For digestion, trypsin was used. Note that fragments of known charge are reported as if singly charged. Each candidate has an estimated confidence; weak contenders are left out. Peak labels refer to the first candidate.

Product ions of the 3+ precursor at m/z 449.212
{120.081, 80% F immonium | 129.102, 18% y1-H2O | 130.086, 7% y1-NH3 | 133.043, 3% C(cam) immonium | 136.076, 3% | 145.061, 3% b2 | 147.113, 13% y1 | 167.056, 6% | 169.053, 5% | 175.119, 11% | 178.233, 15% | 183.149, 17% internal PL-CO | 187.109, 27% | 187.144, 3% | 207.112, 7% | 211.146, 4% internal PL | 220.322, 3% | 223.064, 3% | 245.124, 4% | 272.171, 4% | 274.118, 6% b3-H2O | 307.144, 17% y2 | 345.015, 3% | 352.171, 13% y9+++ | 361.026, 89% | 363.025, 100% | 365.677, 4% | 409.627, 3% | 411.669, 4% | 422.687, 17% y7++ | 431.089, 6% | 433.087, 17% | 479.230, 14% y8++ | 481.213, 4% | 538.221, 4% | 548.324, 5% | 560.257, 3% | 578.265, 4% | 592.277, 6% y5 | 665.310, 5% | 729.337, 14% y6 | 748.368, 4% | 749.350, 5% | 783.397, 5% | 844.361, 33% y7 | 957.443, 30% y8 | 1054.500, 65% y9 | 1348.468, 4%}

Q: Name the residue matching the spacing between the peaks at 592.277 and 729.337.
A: Spacing 137.060 -> histidine (H), residue mass 137.059.

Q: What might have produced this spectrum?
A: GSFPLDHDGLC(+57.02)K, almost certain, 99%